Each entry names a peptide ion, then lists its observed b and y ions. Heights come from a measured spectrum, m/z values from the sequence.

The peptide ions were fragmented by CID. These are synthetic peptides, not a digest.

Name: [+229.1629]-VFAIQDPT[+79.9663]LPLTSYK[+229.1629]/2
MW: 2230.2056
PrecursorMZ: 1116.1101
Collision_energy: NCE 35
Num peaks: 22
329.239 10 b1
376.276 50 y1
476.307 30 b2
539.339 30 y2
547.344 70 b3
626.371 40 y3
660.428 120 b4
727.419 30 y4
788.487 100 b5
840.503 20 y5
842.942 30 y12²⁺
878.460 20 y13²⁺
903.514 999 b6
937.556 280 y6
951.994 30 y14²⁺
1000.567 80 b7
1050.640 150 y7
1181.581 10 b8
1231.654 250 y8
1328.706 320 y9
1443.733 10 y10
1504.801 10 b11

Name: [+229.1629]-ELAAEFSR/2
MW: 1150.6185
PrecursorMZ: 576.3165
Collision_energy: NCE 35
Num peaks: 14
175.119 80 y1
262.151 20 y2
359.213 290 b1
409.219 619 y3
472.297 200 b2
538.262 40 y4
543.334 260 b3
609.299 110 y5
614.371 300 b4
680.336 210 y6
743.414 999 b5
793.420 360 y7
890.482 250 b6
977.514 180 b7

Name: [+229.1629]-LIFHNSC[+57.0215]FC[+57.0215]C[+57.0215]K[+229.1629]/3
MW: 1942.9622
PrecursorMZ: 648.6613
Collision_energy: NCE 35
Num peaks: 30
343.254 90 b1
348.672 110 y3²⁺
370.736 220 b4²⁺
376.276 589 y1
422.206 70 y4²⁺
427.758 709 b5²⁺
456.338 210 b2
471.274 749 b6²⁺
502.222 70 y5²⁺
536.306 929 y2
545.738 150 y6²⁺
551.289 410 b7²⁺
602.759 430 y7²⁺
603.407 709 b3
624.823 340 b8²⁺
671.289 140 y8²⁺
696.337 999 y3
704.839 160 b9²⁺
740.466 599 b4
744.823 130 y9²⁺
784.854 160 b10²⁺
801.365 50 y10²⁺
843.405 759 y4
854.509 100 b5
941.541 70 b6
1003.436 270 y5
1090.468 230 y6
1101.571 30 b7
1204.511 110 y7
1248.640 20 b8

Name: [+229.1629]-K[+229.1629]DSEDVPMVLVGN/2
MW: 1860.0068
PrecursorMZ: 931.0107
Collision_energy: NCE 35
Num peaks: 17
402.235 10 y4
566.816 80 b6²⁺
587.428 10 b1
615.343 60 b7²⁺
680.863 130 b8²⁺
702.455 90 b2
729.396 60 y7
730.397 809 b9²⁺
786.939 999 b10²⁺
828.465 40 y8
836.473 500 b11²⁺
864.984 220 b12²⁺
1033.557 180 b5
1132.625 270 b6
1360.718 20 b8
1459.787 40 b9
1572.871 10 b10

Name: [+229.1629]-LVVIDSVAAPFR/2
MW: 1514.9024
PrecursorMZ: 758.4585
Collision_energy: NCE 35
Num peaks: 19
343.254 410 b1
419.240 120 y3
442.323 519 b2
490.277 120 y4
541.391 400 b3
561.314 130 y5
654.475 200 b4
660.383 50 y6
747.415 999 y7
769.502 829 b5
856.534 90 b6
862.442 250 y8
955.603 90 b7
975.526 340 y9
1026.640 250 b8
1074.594 490 y10
1097.677 280 b9
1173.663 509 y11
1341.798 30 b11

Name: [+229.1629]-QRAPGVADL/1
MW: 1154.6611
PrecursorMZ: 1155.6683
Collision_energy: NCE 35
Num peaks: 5
514.330 40 b2
585.367 30 b3
838.510 10 b6
909.547 40 b7
1024.574 999 b8

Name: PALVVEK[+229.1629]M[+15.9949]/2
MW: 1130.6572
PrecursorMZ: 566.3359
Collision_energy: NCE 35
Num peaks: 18
166.053 20 y1
169.097 90 b2
282.181 440 b3
376.215 110 y4²⁺
381.250 490 b4
425.749 50 y5²⁺
480.318 509 b5
482.291 809 y6²⁺
483.813 919 b7²⁺
517.810 480 y7²⁺
523.311 519 y2
609.361 190 b6
652.354 699 y3
751.422 999 y4
850.491 340 y5
963.575 170 y6
966.619 80 b7
1034.612 20 y7

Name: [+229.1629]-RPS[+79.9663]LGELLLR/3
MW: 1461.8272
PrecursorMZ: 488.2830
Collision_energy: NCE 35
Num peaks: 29
175.119 410 y1
193.639 150 b1²⁺
201.147 20 y3²⁺
242.166 170 b2²⁺
257.689 20 y4²⁺
288.203 190 y2
322.211 20 y5²⁺
325.665 190 b3²⁺
350.721 30 y6²⁺
382.207 60 b4²⁺
386.271 140 b1
401.287 390 y3
407.263 20 y7²⁺
410.718 320 b5²⁺
475.239 869 b6²⁺
483.324 10 b2
490.762 20 y8²⁺
514.371 999 y4
531.781 659 b7²⁺
539.289 929 y9²⁺
588.323 450 b8²⁺
643.414 470 y5
644.865 569 b9²⁺
700.435 779 y6
763.406 10 b4
813.519 450 y7
820.428 20 b5
980.518 40 y8
1077.570 60 y9